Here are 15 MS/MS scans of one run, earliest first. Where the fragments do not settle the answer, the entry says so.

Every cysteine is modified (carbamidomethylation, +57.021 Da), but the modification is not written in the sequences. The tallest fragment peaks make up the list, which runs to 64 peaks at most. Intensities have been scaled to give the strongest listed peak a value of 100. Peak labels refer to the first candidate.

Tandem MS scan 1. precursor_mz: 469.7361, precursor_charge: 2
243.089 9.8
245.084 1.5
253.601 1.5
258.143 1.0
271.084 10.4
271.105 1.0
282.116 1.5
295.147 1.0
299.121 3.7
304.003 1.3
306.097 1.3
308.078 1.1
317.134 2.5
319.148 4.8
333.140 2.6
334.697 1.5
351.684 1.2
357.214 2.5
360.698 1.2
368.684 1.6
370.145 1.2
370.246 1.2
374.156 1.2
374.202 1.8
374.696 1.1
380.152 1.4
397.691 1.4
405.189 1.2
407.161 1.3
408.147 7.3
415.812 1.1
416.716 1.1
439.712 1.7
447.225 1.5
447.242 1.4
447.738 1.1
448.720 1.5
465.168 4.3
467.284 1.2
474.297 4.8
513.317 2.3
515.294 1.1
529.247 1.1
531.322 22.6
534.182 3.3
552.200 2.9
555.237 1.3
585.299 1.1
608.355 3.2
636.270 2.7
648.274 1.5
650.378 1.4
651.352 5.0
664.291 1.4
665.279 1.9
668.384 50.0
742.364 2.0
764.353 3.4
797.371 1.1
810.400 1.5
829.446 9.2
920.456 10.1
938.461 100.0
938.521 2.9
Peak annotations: no ion series assigned
Candidate peptides: none found

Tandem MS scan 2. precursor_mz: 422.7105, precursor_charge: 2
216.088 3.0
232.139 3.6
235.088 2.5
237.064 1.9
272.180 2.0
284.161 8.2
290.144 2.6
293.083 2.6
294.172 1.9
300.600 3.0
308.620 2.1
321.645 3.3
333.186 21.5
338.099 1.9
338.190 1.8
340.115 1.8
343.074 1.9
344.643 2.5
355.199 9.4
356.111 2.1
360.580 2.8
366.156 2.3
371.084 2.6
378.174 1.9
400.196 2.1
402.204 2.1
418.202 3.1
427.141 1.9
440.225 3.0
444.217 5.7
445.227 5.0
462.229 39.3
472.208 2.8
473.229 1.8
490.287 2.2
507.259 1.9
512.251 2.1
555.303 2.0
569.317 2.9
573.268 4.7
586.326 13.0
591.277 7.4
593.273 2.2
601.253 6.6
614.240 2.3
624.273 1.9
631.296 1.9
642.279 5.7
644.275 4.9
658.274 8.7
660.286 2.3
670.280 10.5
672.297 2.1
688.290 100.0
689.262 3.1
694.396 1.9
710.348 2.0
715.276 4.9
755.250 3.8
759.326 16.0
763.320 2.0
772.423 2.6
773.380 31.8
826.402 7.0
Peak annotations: [(232.139, "y2 +GR"), (333.186, "y3 +T"), (462.229, "y4 +E"), (591.277, "y5 +E"), (660.286, "y6 +S[-18.0106]"), (773.380, "y7 +L"), (444.217, "y4-H2O"), (573.268, "y5-H2O"), (642.279, "y6-H2O"), (321.645, "y6-H2O++")]
Candidate peptides:
#1 ALS[-18.0106]EETGR (likely)
#2 ALSE[-18.0106]ETGR (long shot)
The doubt is over which residue is modified.

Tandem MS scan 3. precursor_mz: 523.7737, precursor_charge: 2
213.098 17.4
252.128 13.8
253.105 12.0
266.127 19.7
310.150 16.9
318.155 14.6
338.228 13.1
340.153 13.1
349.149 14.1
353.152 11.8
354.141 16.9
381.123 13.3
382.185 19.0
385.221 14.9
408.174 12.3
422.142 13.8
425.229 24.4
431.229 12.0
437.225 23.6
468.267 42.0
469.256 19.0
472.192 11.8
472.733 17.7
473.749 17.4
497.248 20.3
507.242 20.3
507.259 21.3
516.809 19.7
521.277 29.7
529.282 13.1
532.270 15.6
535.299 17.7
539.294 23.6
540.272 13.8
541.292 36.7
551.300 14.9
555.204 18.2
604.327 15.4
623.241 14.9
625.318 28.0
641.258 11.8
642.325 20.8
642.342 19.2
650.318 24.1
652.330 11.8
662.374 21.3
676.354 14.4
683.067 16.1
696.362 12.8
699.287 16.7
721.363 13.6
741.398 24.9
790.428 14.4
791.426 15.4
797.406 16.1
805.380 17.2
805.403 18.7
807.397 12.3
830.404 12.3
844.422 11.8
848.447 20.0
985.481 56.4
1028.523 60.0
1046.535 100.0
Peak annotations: [(213.098, "y2 +GH"), (539.294, "y6"), (676.354, "y7 +H"), (721.363, "b8"), (1046.535, "precursor")]
Candidate peptides:
#1 TPATHAAALGH (very likely)
Calculated monoisotopic mass: 1045.5305 Da
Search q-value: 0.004

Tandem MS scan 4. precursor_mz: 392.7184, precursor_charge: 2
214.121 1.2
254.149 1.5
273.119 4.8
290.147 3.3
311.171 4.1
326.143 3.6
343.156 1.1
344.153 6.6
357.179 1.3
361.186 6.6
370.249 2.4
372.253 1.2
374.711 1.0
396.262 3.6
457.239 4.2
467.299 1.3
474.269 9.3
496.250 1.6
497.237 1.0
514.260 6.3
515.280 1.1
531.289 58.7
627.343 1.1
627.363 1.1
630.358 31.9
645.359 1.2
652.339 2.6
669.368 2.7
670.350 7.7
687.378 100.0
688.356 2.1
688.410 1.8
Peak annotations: [(290.147, "y2 +DR"), (361.186, "y3 +A"), (474.269, "y4 +L"), (531.289, "y5 +G"), (630.358, "y6 +V"), (687.378, "y7 +G"), (254.149, "b3 +PGV"), (311.171, "b4 +G"), (273.119, "y2-NH3"), (344.153, "y3-NH3"), (457.239, "y4-NH3"), (514.260, "y5-NH3"), (669.368, "y7-H2O"), (670.350, "y7-NH3"), (214.121, "internal GVG"), (357.179, "internal GLAD")]
Candidate peptides:
#1 PGVGLADR (near certain)
Calculated monoisotopic mass: 783.4239 Da
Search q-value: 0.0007

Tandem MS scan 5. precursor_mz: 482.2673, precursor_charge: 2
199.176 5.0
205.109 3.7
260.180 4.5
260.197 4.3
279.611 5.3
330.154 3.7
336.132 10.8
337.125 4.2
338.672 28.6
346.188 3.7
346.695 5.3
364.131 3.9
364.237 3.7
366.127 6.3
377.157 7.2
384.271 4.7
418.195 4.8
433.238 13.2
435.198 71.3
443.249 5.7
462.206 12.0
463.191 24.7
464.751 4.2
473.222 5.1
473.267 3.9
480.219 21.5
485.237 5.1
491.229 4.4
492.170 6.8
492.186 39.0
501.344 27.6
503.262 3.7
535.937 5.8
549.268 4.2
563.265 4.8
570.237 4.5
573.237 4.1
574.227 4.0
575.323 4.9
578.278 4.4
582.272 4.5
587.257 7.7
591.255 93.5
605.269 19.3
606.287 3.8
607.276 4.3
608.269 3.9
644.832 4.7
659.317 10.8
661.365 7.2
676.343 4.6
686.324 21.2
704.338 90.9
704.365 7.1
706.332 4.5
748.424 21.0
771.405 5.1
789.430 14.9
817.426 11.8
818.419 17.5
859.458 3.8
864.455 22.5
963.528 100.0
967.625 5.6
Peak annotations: [(260.197, "y2 +IK"), (501.344, "y4 +QL"), (864.455, "y7 +D[-18.0106]EH"), (463.191, "b4"), (591.255, "b5 +Q"), (704.338, "b6 +L"), (817.426, "b7 +I"), (573.237, "b5-H2O"), (574.227, "b5-NH3"), (686.324, "b6-H2O"), (435.198, "a4"), (676.343, "a6"), (789.430, "a7"), (473.267, "precursor-H2O++"), (963.528, "precursor"), (492.186, "internal D[-18.0106]EHQ")]
Candidate peptides:
#1 VD[-18.0106]EHQLIK (toss-up)
#2 VDE[-18.0106]HQLIK (long shot)
The doubt is over which residue is modified.

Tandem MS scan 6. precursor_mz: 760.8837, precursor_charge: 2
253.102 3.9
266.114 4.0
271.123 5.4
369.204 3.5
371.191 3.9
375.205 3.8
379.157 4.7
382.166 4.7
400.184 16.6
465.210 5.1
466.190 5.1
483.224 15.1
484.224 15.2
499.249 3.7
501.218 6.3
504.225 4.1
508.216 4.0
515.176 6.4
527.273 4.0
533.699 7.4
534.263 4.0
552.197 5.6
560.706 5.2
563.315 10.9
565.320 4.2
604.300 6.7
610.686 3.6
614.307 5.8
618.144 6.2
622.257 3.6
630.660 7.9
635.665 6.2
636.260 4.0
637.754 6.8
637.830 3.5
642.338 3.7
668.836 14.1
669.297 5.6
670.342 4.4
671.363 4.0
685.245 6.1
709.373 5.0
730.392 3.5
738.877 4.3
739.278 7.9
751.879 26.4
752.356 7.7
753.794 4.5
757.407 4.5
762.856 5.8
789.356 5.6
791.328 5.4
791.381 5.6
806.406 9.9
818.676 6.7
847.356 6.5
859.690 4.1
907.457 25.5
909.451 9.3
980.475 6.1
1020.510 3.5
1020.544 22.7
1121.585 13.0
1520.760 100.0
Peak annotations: [(563.315, "y5"), (806.406, "y7 +QN[+0.9840]"), (907.457, "y8 +T"), (1020.544, "y9 +I"), (1121.585, "y10 +T"), (668.836, "y12++ +NT"), (400.184, "b4"), (614.307, "b6 +TI"), (382.166, "b4-H2O"), (483.224, "b5-H2O"), (751.879, "precursor-H2O++"), (752.356, "precursor-NH3++"), (1520.760, "precursor")]
Candidate peptides:
#1 SPNTTITQN[+0.9840]SLTSR (toss-up)
#2 SPNTTITQ[+0.9840]NSLTSR (long shot)
The doubt is over which residue is modified.

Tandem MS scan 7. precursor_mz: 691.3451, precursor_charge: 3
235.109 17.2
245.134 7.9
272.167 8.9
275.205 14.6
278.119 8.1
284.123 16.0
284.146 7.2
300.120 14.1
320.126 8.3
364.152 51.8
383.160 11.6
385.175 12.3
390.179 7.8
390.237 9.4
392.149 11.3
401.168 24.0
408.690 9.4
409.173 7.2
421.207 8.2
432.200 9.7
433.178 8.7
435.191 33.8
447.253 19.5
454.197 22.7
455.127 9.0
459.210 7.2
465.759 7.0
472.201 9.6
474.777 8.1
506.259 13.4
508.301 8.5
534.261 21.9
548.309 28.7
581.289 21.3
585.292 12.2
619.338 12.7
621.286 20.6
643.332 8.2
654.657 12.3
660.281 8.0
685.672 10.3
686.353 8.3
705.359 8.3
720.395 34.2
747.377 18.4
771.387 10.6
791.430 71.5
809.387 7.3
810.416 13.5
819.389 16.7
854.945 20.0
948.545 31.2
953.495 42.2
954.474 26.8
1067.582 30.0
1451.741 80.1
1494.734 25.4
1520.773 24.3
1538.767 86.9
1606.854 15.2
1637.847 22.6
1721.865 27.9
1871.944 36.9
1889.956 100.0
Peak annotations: [(275.205, "y2 +KK"), (390.237, "y3 +N[+0.9840]"), (447.253, "y4 +G"), (548.309, "y5 +T"), (619.338, "y6 +A"), (720.395, "y7 +T"), (791.430, "y8 +A"), (954.474, "y9 +Y"), (1067.582, "y10 +I"), (1451.741, "y14"), (1538.767, "y15 +S"), (1637.847, "y16 +V"), (854.945, "y17++ +A"), (1871.944, "y18 +Y"), (364.152, "b3 +AEY"), (435.191, "b4 +A"), (534.261, "b5 +V"), (621.286, "b6 +S"), (1520.773, "y15-H2O"), (810.416, "y16-H2O++"), (685.672, "precursor-NH3+++"), (235.109, "internal YA"), (300.120, "internal SPD"), (385.175, "internal PDTA"), (401.168, "internal SPDT"), (421.207, "internal YAVS")]
Candidate peptides:
#1 AEYAVSPDTAIYATATGN[+0.9840]KK (near certain)
Calculated monoisotopic mass: 2071.0110 Da
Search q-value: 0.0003

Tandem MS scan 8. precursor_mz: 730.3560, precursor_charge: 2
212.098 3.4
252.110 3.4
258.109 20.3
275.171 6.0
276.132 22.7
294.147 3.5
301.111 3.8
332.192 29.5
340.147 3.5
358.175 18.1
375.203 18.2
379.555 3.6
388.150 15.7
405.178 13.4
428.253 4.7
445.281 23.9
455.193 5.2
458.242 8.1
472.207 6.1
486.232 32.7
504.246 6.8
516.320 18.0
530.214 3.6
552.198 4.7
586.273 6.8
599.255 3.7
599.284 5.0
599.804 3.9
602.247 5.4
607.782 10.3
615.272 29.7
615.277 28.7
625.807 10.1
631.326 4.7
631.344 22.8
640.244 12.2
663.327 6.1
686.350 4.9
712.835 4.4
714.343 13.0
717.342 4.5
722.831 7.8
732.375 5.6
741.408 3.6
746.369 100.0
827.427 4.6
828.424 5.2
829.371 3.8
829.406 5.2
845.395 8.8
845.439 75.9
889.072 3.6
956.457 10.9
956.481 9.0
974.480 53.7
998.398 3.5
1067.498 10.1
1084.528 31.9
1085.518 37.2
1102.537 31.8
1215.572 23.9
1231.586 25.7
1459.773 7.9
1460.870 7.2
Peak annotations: [(275.171, "y2 +QK"), (332.192, "y3 +G"), (445.281, "y4 +L"), (516.320, "y5 +A"), (631.344, "y6 +D"), (746.369, "y7 +D"), (845.439, "y8 +V"), (974.480, "y9 +E"), (1102.537, "y10 +Q"), (358.175, "b3 +E[-18.0106]VF"), (486.232, "b4 +Q"), (615.277, "b5 +E"), (714.343, "b6 +V"), (829.371, "b7 +D"), (428.253, "y4-NH3"), (827.427, "y8-H2O"), (828.424, "y8-NH3"), (956.457, "y9-H2O"), (1084.528, "y10-H2O"), (1085.518, "y10-NH3"), (1231.586, "y11-H2O"), (998.398, "b9-NH3"), (458.242, "a4"), (686.350, "a6"), (258.109, "internal QE"), (276.132, "internal FQ"), (375.203, "internal VFQ"), (405.178, "internal FQE"), (504.246, "internal VFQE")]
Candidate peptides:
#1 E[-18.0106]VFQEVDDALGQK (toss-up)
#2 EVFQE[-18.0106]VDDALGQK (long shot)
The doubt is over which residue is modified.

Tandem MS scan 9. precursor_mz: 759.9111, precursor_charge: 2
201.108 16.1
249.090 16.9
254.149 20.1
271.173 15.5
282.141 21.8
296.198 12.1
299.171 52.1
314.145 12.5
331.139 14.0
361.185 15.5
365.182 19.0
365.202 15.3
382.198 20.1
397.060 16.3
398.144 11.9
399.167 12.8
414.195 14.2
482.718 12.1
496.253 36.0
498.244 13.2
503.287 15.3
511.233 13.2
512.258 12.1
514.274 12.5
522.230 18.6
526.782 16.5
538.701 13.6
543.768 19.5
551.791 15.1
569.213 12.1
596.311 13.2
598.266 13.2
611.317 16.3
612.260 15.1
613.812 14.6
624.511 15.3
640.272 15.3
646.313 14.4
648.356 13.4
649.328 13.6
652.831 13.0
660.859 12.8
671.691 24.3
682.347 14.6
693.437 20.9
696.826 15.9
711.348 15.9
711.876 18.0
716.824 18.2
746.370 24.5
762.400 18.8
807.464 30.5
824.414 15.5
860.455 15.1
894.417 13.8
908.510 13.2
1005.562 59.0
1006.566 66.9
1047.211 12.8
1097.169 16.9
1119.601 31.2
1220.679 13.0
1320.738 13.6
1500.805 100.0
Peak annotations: [(807.464, "y7"), (908.510, "y8 +T"), (1005.562, "y9 +P"), (503.287, "y9++"), (1119.601, "y10 +N"), (299.171, "b3 +QAV"), (611.317, "b6 +TNP"), (551.791, "y10-NH3++"), (496.253, "b5-H2O"), (1006.566, "y9 iso1")]
Candidate peptides:
#1 QAVTNPTN[+0.9840]TLFAIK (toss-up)

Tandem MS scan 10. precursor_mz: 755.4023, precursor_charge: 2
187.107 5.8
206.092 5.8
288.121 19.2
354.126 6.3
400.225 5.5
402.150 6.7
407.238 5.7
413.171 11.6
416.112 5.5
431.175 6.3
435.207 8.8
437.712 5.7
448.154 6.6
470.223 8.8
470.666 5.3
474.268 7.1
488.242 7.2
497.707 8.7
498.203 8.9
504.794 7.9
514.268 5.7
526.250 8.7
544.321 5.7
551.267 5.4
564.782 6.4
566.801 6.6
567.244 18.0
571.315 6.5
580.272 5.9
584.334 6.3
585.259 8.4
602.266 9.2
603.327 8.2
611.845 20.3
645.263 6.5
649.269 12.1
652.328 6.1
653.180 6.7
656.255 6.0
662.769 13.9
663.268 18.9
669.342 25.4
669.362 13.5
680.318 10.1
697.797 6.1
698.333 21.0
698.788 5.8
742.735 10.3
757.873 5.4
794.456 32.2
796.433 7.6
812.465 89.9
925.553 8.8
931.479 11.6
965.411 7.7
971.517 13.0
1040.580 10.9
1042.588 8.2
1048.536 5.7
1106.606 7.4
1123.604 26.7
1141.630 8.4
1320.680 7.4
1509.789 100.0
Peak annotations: no ion series assigned
Candidate peptides: unassigned

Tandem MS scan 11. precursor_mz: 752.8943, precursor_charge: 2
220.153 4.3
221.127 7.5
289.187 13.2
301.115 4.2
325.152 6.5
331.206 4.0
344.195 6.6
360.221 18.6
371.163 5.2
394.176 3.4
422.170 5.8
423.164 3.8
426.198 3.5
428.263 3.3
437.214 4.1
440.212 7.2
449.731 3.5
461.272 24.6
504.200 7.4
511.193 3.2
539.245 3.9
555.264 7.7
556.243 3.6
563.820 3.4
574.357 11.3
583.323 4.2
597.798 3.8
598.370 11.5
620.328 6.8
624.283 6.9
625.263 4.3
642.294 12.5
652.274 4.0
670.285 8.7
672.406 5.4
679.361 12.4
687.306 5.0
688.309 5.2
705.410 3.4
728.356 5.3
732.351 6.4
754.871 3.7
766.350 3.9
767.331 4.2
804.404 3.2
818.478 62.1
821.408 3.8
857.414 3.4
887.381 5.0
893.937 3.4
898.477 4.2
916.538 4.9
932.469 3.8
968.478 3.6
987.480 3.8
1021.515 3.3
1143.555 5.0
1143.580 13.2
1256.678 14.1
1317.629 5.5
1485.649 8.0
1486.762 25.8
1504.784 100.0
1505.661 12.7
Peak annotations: [(289.187, "y3 +AAK"), (360.221, "y4 +A"), (461.272, "y5 +T"), (574.357, "y6 +L"), (818.478, "y8 +PF"), (1143.580, "y11 +D[-18.0106]NN"), (1256.678, "y12 +L"), (679.361, "y13++ +T"), (687.306, "b6"), (620.328, "y12-NH3++"), (344.195, "b3-H2O"), (555.264, "b5-H2O"), (556.243, "b5-NH3"), (670.285, "b6-NH3"), (766.350, "b7-H2O"), (767.331, "b7-NH3"), (221.127, "a2"), (1504.784, "precursor"), (325.152, "internal LD[-18.0106]N"), (423.164, "internal D[-18.0106]NNP"), (426.198, "internal TLD[-18.0106]N")]
Candidate peptides:
#1 FTLD[-18.0106]NNPFLTAAAK (very likely)
Calculated monoisotopic mass: 1503.7722 Da
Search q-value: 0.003

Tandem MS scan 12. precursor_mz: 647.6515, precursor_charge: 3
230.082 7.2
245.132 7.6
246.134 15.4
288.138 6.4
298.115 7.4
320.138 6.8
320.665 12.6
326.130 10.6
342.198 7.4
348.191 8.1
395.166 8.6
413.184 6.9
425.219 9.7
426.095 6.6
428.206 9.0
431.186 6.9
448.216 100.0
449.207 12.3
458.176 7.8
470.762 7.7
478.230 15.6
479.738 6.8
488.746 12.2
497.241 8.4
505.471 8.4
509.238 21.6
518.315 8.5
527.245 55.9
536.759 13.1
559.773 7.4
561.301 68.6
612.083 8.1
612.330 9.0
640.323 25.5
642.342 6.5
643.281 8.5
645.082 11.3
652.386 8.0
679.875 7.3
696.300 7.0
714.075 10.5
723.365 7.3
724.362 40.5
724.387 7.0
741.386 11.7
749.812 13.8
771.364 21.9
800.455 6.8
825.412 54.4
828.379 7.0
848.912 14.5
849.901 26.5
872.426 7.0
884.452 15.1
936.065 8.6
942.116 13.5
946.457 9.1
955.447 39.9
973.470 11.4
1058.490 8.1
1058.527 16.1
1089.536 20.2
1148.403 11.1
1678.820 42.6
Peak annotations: [(448.216, "y4"), (561.301, "y5 +L"), (724.362, "y6 +Y"), (825.412, "y7 +T"), (642.342, "y11++"), (848.912, "y16++"), (245.132, "b2 +LM"), (771.364, "b8"), (884.452, "b9 +I"), (431.186, "y4-NH3"), (1678.820, "y16-H2O"), (527.245, "internal PN[+0.9840]GGSL")]
Candidate peptides:
#1 LMPN[+0.9840]GGSLITMTYLGSER (toss-up)
#2 IMPN[+0.9840]GGSLITMTYLGSER (toss-up)
The sequence fits with Ile and with Leu.

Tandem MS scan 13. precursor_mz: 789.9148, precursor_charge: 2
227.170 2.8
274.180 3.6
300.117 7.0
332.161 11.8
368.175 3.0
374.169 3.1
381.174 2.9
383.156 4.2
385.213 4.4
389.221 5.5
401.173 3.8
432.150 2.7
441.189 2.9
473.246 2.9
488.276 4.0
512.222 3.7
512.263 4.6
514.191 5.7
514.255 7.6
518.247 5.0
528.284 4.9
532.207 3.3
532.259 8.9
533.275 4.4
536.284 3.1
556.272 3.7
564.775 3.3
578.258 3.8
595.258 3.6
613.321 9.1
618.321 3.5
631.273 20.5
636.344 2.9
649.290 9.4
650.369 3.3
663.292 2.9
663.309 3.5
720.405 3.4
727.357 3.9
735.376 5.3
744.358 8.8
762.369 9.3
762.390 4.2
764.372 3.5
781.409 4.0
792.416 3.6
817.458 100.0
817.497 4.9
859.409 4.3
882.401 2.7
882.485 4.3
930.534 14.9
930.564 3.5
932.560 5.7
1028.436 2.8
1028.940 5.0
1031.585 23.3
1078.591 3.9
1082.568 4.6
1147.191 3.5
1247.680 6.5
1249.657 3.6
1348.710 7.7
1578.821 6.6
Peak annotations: [(389.221, "y3 +DVR"), (536.284, "y4 +F"), (720.405, "y6 +AL"), (817.458, "y7 +P"), (930.534, "y8 +L"), (1031.585, "y9 +T"), (1247.680, "y11 +SE"), (1348.710, "y12 +T"), (332.161, "b3 +VMT"), (649.290, "b6 +SET"), (762.369, "b7 +L"), (859.409, "b8 +P"), (631.273, "b6-H2O"), (744.358, "b7-H2O"), (781.409, "precursor-NH3++"), (1578.821, "precursor")]
Candidate peptides:
#1 VMTSETLPALFDVR (near certain)
Calculated monoisotopic mass: 1577.8123 Da
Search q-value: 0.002

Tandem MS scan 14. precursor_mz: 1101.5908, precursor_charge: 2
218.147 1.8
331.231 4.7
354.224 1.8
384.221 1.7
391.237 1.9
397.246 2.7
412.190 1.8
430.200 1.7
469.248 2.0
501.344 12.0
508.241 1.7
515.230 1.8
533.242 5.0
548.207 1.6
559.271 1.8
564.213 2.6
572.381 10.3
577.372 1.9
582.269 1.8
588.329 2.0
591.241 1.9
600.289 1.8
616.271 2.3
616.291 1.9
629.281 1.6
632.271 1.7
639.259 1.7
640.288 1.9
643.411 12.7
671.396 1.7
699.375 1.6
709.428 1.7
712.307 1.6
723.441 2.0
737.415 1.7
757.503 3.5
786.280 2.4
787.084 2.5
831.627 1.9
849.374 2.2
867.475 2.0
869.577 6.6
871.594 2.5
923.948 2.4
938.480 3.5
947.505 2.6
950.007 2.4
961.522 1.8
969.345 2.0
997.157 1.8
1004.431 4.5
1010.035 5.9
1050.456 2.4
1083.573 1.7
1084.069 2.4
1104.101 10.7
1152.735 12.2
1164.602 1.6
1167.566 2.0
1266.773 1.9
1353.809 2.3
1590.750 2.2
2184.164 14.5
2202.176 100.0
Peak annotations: [(218.147, "y2 +AK"), (331.231, "y3 +L"), (501.344, "y5 +GL"), (572.381, "y6 +A"), (643.411, "y7 +A"), (869.577, "y9 +LI"), (1152.735, "y12 +PSV"), (1266.773, "y13 +N"), (1353.809, "y14 +S"), (533.242, "b5"), (849.374, "b8 +TNT"), (1050.456, "b10 +SN"), (950.007, "y19-H2O++"), (515.230, "b5-H2O"), (616.271, "b6-H2O"), (2202.176, "precursor"), (397.246, "internal PSVL")]
Candidate peptides:
#1 AITSCTNTSNPSVLIAAGLLAK (very likely)
Calculated monoisotopic mass: 2201.1726 Da
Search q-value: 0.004

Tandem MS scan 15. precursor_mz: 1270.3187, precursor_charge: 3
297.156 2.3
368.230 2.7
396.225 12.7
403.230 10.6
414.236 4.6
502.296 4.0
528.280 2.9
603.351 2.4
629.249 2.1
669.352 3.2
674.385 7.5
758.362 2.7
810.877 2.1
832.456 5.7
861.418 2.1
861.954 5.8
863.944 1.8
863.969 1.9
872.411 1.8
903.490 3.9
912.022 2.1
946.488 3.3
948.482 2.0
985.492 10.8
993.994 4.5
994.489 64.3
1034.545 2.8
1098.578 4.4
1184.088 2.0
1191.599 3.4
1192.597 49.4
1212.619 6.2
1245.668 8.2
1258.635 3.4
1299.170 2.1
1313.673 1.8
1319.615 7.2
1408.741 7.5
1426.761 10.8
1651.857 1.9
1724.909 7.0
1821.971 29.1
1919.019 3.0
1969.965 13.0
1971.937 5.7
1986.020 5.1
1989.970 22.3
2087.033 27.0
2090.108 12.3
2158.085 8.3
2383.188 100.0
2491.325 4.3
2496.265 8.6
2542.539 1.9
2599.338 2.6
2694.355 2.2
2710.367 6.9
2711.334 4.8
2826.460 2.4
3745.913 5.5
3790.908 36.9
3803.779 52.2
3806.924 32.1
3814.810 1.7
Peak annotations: [(403.230, "y3 +DLR"), (502.296, "y4 +V"), (603.351, "y5 +T"), (674.385, "y6 +A"), (832.456, "y8 +GT"), (946.488, "y9 +N"), (1319.615, "y13"), (994.489, "y20++"), (2087.033, "y21 +V"), (2158.085, "y22 +A"), (2383.188, "y24 +PQ"), (2496.265, "y25 +L"), (1299.170, "y26++ +T"), (2711.334, "y27 +N"), (414.236, "b5"), (528.280, "b6 +N"), (758.362, "b8 +TE"), (872.411, "b9 +N"), (985.492, "b10 +L"), (1098.578, "b11 +L"), (1212.619, "b12 +N"), (1313.673, "b13 +T"), (1426.761, "b14 +L"), (1651.857, "b16 +PQ"), (1821.971, "b18 +AV"), (1919.019, "b19 +P"), (1969.965, "y20-H2O"), (2694.355, "y27-NH3"), (297.156, "b4-H2O"), (396.225, "b5-H2O"), (1408.741, "b14-H2O")]
Candidate peptides:
#1 ASGVVNTENLLNTLPQAVPGITSNVNN[+0.9840]GSNGTATVDLR (likely)
#2 ASGVVNTENLLNTLPQAVPGITSNVN[+0.9840]NGSNGTATVDLR (long shot)
The doubt is over which residue is modified.

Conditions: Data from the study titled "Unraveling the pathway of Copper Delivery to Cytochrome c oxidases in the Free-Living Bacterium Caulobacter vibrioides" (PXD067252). The material is from Caulobacter vibrioides NA1000. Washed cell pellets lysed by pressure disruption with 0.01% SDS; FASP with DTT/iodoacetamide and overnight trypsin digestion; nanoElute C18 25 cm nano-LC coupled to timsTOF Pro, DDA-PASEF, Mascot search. Conditions of this sample: strain: NA1000; material: whole cells. Digestion was done with trypsin. Source instrument: timsTOF Pro.